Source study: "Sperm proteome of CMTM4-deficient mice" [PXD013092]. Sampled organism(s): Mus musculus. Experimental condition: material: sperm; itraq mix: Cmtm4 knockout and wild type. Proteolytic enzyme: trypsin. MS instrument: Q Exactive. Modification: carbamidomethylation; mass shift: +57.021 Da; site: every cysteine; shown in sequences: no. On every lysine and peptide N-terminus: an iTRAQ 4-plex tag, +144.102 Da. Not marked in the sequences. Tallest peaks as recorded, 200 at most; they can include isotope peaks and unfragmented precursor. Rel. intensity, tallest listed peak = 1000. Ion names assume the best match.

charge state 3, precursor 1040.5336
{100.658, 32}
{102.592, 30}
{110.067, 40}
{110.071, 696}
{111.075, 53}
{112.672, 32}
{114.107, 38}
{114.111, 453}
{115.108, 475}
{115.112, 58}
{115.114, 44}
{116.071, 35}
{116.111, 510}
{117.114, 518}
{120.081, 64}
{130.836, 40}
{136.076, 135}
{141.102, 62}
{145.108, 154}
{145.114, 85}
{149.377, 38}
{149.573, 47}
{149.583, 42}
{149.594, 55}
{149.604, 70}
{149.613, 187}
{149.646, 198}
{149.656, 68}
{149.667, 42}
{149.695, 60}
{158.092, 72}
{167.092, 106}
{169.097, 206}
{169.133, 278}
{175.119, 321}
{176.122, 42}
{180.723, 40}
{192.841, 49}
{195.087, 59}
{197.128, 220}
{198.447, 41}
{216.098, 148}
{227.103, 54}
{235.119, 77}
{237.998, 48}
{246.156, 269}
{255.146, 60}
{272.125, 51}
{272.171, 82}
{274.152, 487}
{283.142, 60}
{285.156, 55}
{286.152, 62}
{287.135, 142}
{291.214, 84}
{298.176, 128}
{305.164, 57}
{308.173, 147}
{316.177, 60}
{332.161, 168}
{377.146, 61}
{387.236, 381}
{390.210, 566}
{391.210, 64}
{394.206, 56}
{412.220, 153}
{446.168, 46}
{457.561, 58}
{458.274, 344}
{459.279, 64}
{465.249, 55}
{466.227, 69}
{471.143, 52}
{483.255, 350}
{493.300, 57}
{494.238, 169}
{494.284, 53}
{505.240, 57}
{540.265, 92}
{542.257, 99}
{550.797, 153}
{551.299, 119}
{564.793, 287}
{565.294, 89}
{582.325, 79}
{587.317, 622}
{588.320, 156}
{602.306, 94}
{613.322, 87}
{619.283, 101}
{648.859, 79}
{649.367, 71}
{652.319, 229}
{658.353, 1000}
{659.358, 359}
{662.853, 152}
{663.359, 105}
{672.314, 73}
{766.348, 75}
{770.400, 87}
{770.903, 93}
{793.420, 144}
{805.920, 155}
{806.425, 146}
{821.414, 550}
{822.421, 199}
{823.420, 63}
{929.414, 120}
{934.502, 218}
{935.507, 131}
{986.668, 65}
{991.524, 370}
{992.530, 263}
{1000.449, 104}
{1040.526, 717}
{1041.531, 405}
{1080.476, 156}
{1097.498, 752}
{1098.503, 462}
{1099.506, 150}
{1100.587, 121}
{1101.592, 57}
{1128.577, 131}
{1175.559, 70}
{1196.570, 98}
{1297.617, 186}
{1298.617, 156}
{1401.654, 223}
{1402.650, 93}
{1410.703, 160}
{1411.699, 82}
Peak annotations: y1 +R = 175.119, y3 +SQ = 390.210, y4 +D = 505.240, y5 +N = 619.283, y6 +F = 766.348, y7 +Y = 929.414, y8 +A = 1000.449, y9 +P = 1097.498, y10 +V = 1196.570, y11 +T = 1297.617, y12 +I = 1410.703, b1 +E = 274.152, b2 +I = 387.236, b3 +A = 458.274, b4 +E = 587.317, b5 +A = 658.353, b6 +Y = 821.414, b7 +L = 934.502, b8 +G = 991.524, b9 +H = 1128.577, b9++ = 564.793, b10++ +P = 613.322, b11++ +V = 662.853, b13++ +TN = 770.400, b14++ +A = 805.920, y1-NH3 = 158.092, y2-NH3 = 286.152, y9-NH3 = 1080.476, a1 = 246.156, a6 = 793.420, a9 = 1100.587, int PA-CO = 141.102, int GH-CO = 167.092, int PA = 169.097, int PV-CO = 169.133, int GH = 195.087, int PV = 197.128, int TN = 216.098, int HP = 235.119, int AEA = 272.125, int NAV = 285.156, int TNA = 287.135, int PVT = 298.176, int LGH = 308.173, int PAY = 332.161, int FND = 377.146, int GHPV = 391.210, int PVTN = 412.220, int PVTNA = 483.255, int PVTNAV = 582.325, immonium H = 110.071, immonium F = 120.081, immonium Y = 136.076, whole tag = 145.108, reporter = 114.107, reporter = 114.111, reporter = 115.108, reporter = 115.112, reporter = 115.114, reporter = 116.111, reporter = 117.114, immonium H M+1 = 111.075, y1 M+1 = 176.122, b3 M+1 = 459.279, b9++ M+1 = 565.294, b4 M+1 = 588.320, b5 M+1 = 659.358, b11++ M+1 = 663.359, b13++ M+1 = 770.903, b14++ M+1 = 806.425, b6 M+1 = 822.421, b6 M+2 = 823.420, b7 M+1 = 935.507, b8 M+1 = 992.530, y9 M+1 = 1098.503, y9 M+2 = 1099.506, a9 M+1 = 1101.592, y11 M+1 = 1298.617, y12 M+1 = 1411.699
Putative IDs: {"EIAEAYLGHPVTNAVITVPAYFNDSQR": 0.99}
PTMs: only the fixed ones | Intensity explained: 77% | Backbone bonds with an ion: 24 of 26 | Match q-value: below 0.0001 | Measured neutral mass: 3118.579 Da | Order not fixed by the main ion series: T12-N13, S25-Q26